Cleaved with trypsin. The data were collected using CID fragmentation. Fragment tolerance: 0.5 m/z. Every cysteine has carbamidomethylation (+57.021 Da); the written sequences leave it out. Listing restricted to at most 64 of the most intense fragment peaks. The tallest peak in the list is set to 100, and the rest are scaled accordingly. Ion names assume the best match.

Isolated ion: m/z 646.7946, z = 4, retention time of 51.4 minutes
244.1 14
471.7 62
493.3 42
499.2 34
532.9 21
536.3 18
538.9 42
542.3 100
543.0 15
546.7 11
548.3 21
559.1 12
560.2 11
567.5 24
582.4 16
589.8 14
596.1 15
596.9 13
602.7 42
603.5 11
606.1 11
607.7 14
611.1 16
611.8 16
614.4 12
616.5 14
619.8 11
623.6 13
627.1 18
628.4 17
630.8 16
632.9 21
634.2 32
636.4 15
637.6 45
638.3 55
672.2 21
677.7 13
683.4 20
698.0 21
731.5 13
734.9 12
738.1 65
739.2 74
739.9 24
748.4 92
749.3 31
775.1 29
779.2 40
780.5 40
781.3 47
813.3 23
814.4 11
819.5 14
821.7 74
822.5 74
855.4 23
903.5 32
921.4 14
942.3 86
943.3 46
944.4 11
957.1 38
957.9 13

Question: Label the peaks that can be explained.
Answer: 748.4 [b14++]; 942.3 [y7]; 739.2 [y12++]; 821.7 [b15++]; 738.1 [y19+++ or b19+++]; 471.7 [y7++]; 638.3 [y16+++]; 781.3 [b20+++]; 943.3 [y7 iso1]; 538.9 [y13+++]; 602.7 [b16+++]; 779.2 [y6]; 957.1 [y16++]; 634.2 [b12++]; 903.5 [b16++]; 698.0 [b13++]; 672.2 [b6]; 536.3 [y4]; 244.1 [y2]; 559.1 [b5]

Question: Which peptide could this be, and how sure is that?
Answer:
1. TRDDALPDSHSAQTFYENYEPK (99%)

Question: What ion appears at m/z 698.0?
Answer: Ion: b13++. m/z: 698.0. Corresponds to the first 13 residues (TRDDALPDSHSAQ), charge 2+.

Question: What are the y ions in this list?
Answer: y2, y4, y6, y7, y12, y13 and y16.